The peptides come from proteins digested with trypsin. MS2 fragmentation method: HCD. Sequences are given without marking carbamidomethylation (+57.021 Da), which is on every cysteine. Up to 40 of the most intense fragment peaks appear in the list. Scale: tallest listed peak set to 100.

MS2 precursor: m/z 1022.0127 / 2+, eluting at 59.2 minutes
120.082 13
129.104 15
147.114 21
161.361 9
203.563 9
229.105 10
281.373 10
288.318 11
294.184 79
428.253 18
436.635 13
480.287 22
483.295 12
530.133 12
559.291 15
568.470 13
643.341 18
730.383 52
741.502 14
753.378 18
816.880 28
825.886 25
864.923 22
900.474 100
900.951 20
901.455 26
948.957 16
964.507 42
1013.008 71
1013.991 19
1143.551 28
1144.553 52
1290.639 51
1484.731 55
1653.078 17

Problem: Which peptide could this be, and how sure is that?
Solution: DKALMGHFQDGLSYSVFK
P(correct): 99%
Alternatives: n/a

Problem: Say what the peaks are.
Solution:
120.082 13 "F immonium"
129.104 15 "y1-H2O"
147.114 21 "y1"
161.361 9 "none"
203.563 9 "none"
229.105 10 "none"
281.373 10 "none"
288.318 11 "none"
294.184 79 "y2"
428.253 18 "b4"
436.635 13 "none"
480.287 22 "y4"
483.295 12 "none"
530.133 12 "none"
559.291 15 "b5"
568.470 13 "none"
643.341 18 "y5"
730.383 52 "y6"
741.502 14 "none"
753.378 18 "b7"
816.880 28 "b15-H2O²⁺"
825.886 25 "b15²⁺"
864.923 22 "y15²⁺"
900.474 100 "y8"
900.951 20 "none"
901.455 26 "none"
948.957 16 "b17²⁺"
964.507 42 "y17²⁺"
1013.008 71 "precursor-H2O²⁺"
1013.991 19 "none"
1143.551 28 "y10"
1144.553 52 "none"
1290.639 51 "y11"
1484.731 55 "y13"
1653.078 17 "none"

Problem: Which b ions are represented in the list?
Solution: b4, b5, b7, b15 and b17.

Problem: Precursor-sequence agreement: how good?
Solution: theoretical_mz=1022.0039; error=+8.7 ppm.

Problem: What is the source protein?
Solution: Apoptosis facilitator Bcl-2-like protein 14 (BCL2L14, Q9BZR8), residues 230 to 247.